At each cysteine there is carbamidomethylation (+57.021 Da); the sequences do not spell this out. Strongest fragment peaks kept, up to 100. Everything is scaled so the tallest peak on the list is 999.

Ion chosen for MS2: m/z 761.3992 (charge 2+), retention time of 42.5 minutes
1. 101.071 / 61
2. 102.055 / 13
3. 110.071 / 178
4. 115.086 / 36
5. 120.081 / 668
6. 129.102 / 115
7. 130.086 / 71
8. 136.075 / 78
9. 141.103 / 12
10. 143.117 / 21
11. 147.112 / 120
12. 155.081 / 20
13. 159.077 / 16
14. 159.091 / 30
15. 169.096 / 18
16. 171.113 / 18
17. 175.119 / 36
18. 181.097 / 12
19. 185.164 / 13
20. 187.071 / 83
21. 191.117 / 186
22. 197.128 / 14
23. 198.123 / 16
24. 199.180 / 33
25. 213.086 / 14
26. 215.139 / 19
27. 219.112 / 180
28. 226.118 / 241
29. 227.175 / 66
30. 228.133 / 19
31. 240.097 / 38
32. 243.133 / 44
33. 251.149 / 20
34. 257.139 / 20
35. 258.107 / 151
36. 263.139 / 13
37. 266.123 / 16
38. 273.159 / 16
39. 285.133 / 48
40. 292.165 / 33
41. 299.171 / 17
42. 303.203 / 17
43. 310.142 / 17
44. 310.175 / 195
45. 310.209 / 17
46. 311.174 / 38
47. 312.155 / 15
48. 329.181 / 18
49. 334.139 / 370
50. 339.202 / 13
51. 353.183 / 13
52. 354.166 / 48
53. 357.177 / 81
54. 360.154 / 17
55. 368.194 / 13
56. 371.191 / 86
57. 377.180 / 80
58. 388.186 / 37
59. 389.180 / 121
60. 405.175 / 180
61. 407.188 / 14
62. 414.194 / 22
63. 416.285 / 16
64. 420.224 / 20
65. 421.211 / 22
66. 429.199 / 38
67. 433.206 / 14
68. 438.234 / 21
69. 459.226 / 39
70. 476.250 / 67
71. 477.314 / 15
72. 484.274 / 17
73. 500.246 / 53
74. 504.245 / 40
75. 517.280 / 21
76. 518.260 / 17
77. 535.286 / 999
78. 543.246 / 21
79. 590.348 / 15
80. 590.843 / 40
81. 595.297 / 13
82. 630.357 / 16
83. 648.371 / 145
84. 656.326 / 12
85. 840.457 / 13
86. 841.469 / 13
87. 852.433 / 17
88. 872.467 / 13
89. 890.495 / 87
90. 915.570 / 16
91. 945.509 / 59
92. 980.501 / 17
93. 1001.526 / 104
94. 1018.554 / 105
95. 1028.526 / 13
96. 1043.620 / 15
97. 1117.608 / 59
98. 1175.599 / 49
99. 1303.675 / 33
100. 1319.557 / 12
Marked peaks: 101.07 = immonium Q | 102.06 = immonium E | 120.08 = immonium F | 129.10 = y1-H2O | 130.09 = y1-NH3 | 136.08 = immonium Y | 143.12 = internal-AV-CO | 147.11 = y1 | 159.08 = internal-AD-CO | 171.11 = internal-AV | 187.07 = internal-AD | 191.12 = a2 | 198.12 = internal-PQ-CO | 199.18 = internal-LL-CO | 215.14 = internal-EL-CO | 219.11 = b2 | 226.12 = internal-PQ | 227.18 = internal-LL | 228.13 = internal-VQ | 240.10 = internal-QE-H2O | 243.13 = internal-EL | 258.11 = internal-QE | 292.17 = y2-H2O | 299.17 = internal-AVQ | 310.18 = y2 | 334.14 = b3 | 339.20 = internal-LPQ | 353.18 = internal-QEL-H2O | 357.18 = internal-VQE | 371.19 = internal-QEL | 377.18 = a4 | 389.18 = internal-PQY | 405.18 = b4 | 414.19 = internal-DAVQ | 420.22 = y3-H2O | 421.21 = y3-NH3 | 438.23 = y3 | 476.25 = a5 | 484.27 = internal-QELL | 504.25 = b5 | 518.26 = y4-NH3 | 535.29 = y4 | 648.37 = y5 | 890.50 = y7 | 1001.53 = y8-NH3 | 1018.55 = y8 | 1303.68 = y11
First choice: FADAVQELLPQYK, 0.99
Mods: none; Molecular formula: C71H108N16O21; Mass error: -2.4 ppm; Measured neutral mass: 1520.784 Da; Residues whose order the peaks leave open: F1-A2, E7-L8

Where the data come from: The sample comes from Homo sapiens. Sample conditions: run type: fraction series; strain: HCCLM3; material: cells; health: hepatocellular carcinoma; method: Q Exactive, data-dependent LC-MS/MS. The data were collected using HCD fragmentation.